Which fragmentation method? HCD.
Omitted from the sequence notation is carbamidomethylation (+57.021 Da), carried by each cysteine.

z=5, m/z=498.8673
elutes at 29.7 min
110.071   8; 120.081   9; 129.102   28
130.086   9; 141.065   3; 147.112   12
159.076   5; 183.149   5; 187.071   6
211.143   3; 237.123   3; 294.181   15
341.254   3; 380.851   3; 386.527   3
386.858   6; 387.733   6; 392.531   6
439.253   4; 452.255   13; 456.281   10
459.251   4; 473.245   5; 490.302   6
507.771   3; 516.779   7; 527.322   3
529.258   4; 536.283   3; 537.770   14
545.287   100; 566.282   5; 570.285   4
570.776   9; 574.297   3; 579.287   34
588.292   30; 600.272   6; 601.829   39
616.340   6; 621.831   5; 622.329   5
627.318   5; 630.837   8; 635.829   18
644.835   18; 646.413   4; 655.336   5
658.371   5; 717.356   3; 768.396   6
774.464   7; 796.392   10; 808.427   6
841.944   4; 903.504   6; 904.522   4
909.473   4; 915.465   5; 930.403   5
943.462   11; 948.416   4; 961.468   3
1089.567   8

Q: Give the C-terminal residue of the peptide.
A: Lysine, symbol K.

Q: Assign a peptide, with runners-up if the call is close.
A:
#1 KVLDASGHHETLIGEEQRPVFK, confident, 99%

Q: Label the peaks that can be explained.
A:
147.112	y1
294.181	y2
490.302	y4
774.464	y6
387.733	y6 2+
903.504	y7
452.255	y7 2+
516.779	y8 2+
1089.567	y9
545.287	y9 2+
601.829	y10 2+
658.371	y11 2+
439.253	y11 3+
841.944	y14 2+
655.336	y17 3+
717.356	y19 3+
341.254	b3
456.281	b4
527.322	b5
808.427	b8
473.245	b9 2+
537.770	b10 2+
588.292	b11 2+
392.531	b11 3+
644.835	b12 2+
129.102	y1-H2O
130.086	y1-NH3
507.771	y8-H2O 2+
536.283	y9-H2O 2+
211.143	b2-NH3
529.258	b10-NH3 2+
579.287	b11-H2O 2+
635.829	b12-H2O 2+
141.065	internal-AS-H2O
159.076	internal-AS
187.071	internal-DA
110.071	imm H
120.081	imm F

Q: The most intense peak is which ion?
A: The signal at m/z 545.287 is annotated y9 2+: the last 9 residues (GEEQRPVFK), charge 2+.

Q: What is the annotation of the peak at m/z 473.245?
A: Ion: b9 2+. m/z: 473.245. Corresponds to the first 9 residues (KVLDASGHH), charge 2+.

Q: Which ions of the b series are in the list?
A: b3, b4, b5, b8, b9, b10, b11 and b12.